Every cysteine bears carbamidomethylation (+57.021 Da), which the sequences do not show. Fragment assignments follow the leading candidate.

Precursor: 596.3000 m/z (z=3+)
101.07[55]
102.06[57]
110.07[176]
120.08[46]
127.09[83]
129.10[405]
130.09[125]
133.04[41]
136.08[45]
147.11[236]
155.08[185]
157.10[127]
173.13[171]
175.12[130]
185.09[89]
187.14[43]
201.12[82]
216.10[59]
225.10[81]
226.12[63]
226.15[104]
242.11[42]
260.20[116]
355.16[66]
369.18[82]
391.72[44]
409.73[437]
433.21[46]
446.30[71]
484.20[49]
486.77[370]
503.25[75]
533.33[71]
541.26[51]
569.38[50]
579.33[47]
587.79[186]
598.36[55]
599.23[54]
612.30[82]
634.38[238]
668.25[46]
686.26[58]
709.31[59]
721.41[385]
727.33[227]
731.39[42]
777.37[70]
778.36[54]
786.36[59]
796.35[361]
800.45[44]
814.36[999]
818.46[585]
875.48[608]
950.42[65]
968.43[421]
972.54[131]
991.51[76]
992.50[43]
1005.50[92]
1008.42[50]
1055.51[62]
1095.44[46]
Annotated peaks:
| m/z | ion |
|---|---|
| 147.11 | y1 +K |
| 260.20 | y2 +L |
| 446.30 | y4 +SV |
| 533.33 | y5 +S |
| 634.38 | y6 +T |
| 721.41 | y7 +S |
| 818.46 | y8 +P |
| 409.73 | y8++ |
| 875.48 | y9 +G |
| 972.54 | y10 +P |
| 486.77 | y10++ |
| 226.15 | b2 +KP |
| 612.30 | b5 +QEE |
| 727.33 | b6 +D |
| 814.36 | b7 +S |
| 968.43 | b9 +PG |
| 129.10 | y1-H2O |
| 130.09 | y1-NH3 |
| 800.45 | y8-H2O |
| 709.31 | b6-H2O |
| 355.16 | b6-H2O++ |
| 796.35 | b7-H2O |
| 950.42 | b9-H2O |
| 786.36 | a7 |
| 127.09 | internal PG-CO |
| 155.08 | internal PG |
| 157.10 | internal SP-CO |
| 185.09 | internal SP |
| 226.12 | internal PQ |
| 242.11 | internal SPG |
| 484.20 | internal PQEE |
| 599.23 | internal PQEED |
| 686.26 | internal PQEEDS |
| 101.07 | imm. Q |
| 102.06 | imm. E |
Proposed sequence: KPQEEDSPGPSTSSVLK via the M+1 peak
Match probability: 90%
PTMs: none
Chemical formula: C75H124N20O30
Calculated monoisotopic mass: 1784.8792 Da
Source protein: Selenoprotein S (SELENOS, Q9BQE4)
Residues: 134-150
Species: Homo sapiens

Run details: The sample was sourced from Homo sapiens. The sample: strain: MCF7; material: cell line. Enzyme used for proteolysis: trypsin. Fragmentation was carried out by HCD.